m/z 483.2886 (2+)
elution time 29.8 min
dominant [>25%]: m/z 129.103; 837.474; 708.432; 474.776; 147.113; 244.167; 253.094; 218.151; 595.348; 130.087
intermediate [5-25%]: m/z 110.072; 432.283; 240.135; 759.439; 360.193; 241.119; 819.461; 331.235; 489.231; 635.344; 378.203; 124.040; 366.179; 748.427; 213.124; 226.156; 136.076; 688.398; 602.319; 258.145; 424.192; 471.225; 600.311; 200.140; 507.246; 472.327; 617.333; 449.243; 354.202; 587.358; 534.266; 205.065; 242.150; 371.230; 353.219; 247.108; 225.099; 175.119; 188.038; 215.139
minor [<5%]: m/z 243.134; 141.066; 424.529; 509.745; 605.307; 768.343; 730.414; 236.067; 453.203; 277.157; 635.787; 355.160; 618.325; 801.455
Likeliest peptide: KEIYTLAK (confident, 99%)
Monoisotopic mass: 964.5593 Da; Precursor mass error: +3.4 ppm; Intensity explained: 67%; Bond coverage: 7 of 7; Protein: tRNA:m(4)X modification enzyme TRM13 homolog (TRMT13, Q9NUP7); Organism: Homo sapiens; Neutral mass: 964.563 Da; Order not fixed by the main ion series: none
What each peak is: 129.10 = y(1)-H2O, 837.47 = y(7), 708.43 = y(6), 474.78 = precursor-NH3++, 147.11 = y(1), 218.15 = y(2), 595.35 = y(5), 130.09 = y(1)-NH3, 432.28 = y(4), 240.14 = b(2)-H2O, 360.19 = int. IYT-H2O, 241.12 = b(2)-NH3, 819.46 = b(7), 331.24 = y(3), 635.34 = b(5), 378.20 = int. IYT, 748.43 = b(6), 136.08 = immonium Y, 258.15 = b(2), 200.14 = y(2)-H2O, 507.25 = int. EIYT, 617.33 = b(5)-H2O, 449.24 = int. YTLA, 354.20 = b(3)-NH3, 371.23 = b(3), 353.22 = b(3)-H2O, 215.14 = int. TL, 243.13 = int. EI, 730.41 = b(6)-H2O, 277.16 = int. IY, 801.46 = b(7)-H2O

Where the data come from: This sample is of Homo sapiens origin. The peptide ions were fragmented by HCD.